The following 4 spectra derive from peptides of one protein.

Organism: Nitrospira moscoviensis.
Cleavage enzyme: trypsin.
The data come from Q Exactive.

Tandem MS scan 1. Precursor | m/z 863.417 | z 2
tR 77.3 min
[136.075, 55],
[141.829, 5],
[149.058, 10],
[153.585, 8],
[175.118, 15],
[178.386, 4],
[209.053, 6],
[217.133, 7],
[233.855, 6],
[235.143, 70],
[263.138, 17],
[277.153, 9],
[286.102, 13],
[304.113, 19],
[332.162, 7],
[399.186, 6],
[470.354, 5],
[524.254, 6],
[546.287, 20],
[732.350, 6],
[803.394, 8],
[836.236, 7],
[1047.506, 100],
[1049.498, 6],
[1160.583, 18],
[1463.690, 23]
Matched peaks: {"175.118": "y1+", "546.287": "y4+", "732.350": "y6+", "803.394": "y7+", "1047.506": "y9+", "524.254": "y9++", "1160.583": "y10+", "1463.690": "y13+", "263.138": "b2+", "332.162": "b3-H2O+", "235.143": "a2+", "286.102": "internal STD-H2O", "304.113": "internal STD", "136.075": "immonium Y"}
Candidate: YVSTDLPFAADELER [confident]

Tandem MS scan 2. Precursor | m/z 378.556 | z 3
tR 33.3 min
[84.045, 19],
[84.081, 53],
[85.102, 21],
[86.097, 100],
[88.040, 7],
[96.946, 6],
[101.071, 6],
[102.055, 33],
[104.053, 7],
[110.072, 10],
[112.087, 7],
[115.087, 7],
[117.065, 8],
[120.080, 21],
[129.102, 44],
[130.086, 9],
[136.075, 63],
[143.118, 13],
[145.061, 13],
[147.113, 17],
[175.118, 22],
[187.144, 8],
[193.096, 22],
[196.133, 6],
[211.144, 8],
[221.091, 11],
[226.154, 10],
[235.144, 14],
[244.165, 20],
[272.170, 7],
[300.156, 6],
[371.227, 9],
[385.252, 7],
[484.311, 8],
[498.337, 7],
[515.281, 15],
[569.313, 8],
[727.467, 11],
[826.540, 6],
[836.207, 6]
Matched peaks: {"147.113": "y1+", "244.165": "y2+", "727.467": "y6+", "826.540": "y7+", "145.061": "b2+", "129.102": "y1-H2O+", "130.086": "y1-NH3+", "226.154": "y2-H2O+", "117.065": "a2+", "371.227": "internal IEK", "484.311": "internal IEKL", "84.045": "immonium E-H2O", "84.081": "immonium K-NH3", "86.097": "immonium L/I", "102.055": "immonium E", "136.075": "immonium Y"}
Candidate: SGYVIEKLPK [confident]

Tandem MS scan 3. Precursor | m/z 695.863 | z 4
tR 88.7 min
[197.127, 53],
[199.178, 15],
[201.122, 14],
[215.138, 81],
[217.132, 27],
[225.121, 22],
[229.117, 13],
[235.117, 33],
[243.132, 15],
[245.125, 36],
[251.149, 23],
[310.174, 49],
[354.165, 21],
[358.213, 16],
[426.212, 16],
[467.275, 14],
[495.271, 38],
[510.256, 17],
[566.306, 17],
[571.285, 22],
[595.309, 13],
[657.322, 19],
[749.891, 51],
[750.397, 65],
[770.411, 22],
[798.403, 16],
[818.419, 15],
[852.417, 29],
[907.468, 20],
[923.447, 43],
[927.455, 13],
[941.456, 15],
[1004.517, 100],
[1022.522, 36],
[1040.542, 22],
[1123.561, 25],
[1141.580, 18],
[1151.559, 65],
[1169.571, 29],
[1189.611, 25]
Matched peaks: {"310.174": "y2+", "510.256": "y4+", "657.322": "y5+", "770.411": "y6+", "907.468": "y7+", "1004.517": "y8+", "1141.580": "y9+", "571.285": "y9++", "749.891": "y12++", "243.132": "b2+", "941.456": "b8+", "1040.542": "b9+", "1169.571": "b10+", "1123.561": "y9-H2O+", "225.121": "b2-H2O+", "354.165": "b3-H2O+", "852.417": "b7-H2O+", "923.447": "b8-H2O+", "1022.522": "b9-H2O+", "1151.559": "b10-H2O+", "215.138": "a2+", "201.122": "internal VE-CO", "217.132": "internal PF-CO", "229.117": "internal VE", "235.117": "internal HP", "245.125": "internal PF", "251.149": "internal LH", "358.213": "internal LPF", "495.271": "internal PFLH", "566.306": "internal PHLFA", "750.397": "y12++ isotope"}
Candidate: ELEQVRDAVELPFLHPHLFAEYK [confident]

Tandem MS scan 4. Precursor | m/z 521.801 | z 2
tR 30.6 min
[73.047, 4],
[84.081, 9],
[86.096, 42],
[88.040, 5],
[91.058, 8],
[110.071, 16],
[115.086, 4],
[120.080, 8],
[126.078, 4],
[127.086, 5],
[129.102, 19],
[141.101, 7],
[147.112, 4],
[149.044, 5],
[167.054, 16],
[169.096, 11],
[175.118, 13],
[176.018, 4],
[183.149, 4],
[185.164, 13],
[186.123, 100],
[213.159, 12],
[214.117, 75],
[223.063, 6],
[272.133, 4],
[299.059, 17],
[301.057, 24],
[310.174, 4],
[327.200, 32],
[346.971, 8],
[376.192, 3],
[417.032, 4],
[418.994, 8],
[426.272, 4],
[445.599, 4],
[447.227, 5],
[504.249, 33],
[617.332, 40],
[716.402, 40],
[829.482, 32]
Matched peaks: {"175.118": "y1+", "376.192": "y3+", "447.227": "y4+", "504.249": "y5+", "617.332": "y6+", "716.402": "y7+", "829.482": "y8+", "214.117": "b2+", "327.200": "b3+", "426.272": "b4+", "272.133": "y2-NH3+", "310.174": "b3-NH3+", "186.123": "a2+", "185.164": "internal VI-CO", "213.159": "internal VI", "86.096": "immonium L/I"}
Candidate: NVIVIGASNR [confident]

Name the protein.
Proteasome-associated ATPase (arc, A0A0K2GG68).

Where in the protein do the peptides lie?
SGYVIEKLPK (212-221), ELEQVRDAVELPFLHPHLFAEYK (246-268), NVIVIGASNR (391-400), YVSTDLPFAADELER (435-449).

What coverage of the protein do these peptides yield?
58/589 residues (10%).